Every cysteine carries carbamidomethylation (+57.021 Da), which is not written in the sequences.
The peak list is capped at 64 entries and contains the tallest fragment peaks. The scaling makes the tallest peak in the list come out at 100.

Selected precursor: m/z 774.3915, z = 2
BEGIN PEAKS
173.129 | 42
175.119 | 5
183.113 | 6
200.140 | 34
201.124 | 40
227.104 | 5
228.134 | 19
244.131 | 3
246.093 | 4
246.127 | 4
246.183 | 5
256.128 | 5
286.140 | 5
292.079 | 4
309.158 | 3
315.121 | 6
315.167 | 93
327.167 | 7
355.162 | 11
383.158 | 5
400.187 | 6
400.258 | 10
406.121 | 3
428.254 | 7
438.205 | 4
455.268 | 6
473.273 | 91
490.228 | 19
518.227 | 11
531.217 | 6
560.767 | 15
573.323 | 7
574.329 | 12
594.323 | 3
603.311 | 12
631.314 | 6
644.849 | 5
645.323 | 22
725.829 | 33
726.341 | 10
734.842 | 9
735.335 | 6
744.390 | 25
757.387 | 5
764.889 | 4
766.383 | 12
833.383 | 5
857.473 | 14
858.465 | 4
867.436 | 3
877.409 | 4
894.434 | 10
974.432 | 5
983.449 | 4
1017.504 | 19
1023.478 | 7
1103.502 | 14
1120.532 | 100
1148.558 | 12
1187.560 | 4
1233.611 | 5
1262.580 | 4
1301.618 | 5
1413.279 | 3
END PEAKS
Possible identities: {"SINIPEQYINNDK": 0.99}
PTMs: none; Monoisotopic mass: 1546.7627 Da; Bonds covered: 7 of 12
Fragment matches: [(1120.532, "y9"), (315.167, "b3"), (173.129, "a2"), (201.124, "b2"), (200.140, "int(IN-CO)"), (228.134, "int(IN)"), (490.228, "y4"), (560.767, "y9²⁺"), (1103.502, "y9-NH3"), (603.311, "y5"), (518.227, "int(PEQY)"), (355.162, "int(PEQ)"), (400.258, "a4"), (894.434, "y7"), (428.254, "b4"), (1023.478, "y8"), (631.314, "int(PEQYI)"), (183.113, "b2-H2O"), (227.104, "int(PE)"), (1233.611, "y10"), (877.409, "y7-NH3"), (244.131, "y2-H2O")]

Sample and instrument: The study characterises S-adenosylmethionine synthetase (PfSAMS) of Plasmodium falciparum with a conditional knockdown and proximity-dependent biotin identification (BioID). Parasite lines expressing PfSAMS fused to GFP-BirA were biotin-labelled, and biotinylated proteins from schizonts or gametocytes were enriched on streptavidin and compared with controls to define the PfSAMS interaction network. Experimental condition: organism: Plasmodium falciparum; strain: NF54; extract: streptavidin pull-down of biotinylated proteins; method: nanoLC-MS/MS Orbitrap Exploris 480 DDA positive mode. Cleavage enzyme: trypsin. Fragmentation by HCD.